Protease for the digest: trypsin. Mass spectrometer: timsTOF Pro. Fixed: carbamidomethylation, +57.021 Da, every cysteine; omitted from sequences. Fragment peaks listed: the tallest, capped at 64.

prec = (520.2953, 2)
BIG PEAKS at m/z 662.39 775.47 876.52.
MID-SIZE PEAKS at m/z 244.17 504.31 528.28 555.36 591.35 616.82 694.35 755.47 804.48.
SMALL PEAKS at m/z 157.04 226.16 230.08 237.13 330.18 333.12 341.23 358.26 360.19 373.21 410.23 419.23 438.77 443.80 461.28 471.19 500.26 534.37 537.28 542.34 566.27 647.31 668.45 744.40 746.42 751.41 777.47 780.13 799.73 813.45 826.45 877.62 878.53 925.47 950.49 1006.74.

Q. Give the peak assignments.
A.
- y6, 662.39
- y7, 775.47
- y8, 876.52
- y5, 591.35
- y4, 504.31
- b3-H2O, 360.19
- y8²⁺, 438.77
- int(IASF), 419.23
- int(TIAS), 373.21

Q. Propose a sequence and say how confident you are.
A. YTIASFLPK
Confidence in the match: very strong

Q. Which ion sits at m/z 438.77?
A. Identity of m/z 438.77: y8²⁺ - the last 8 residues (TIASFLPK), charge 2+.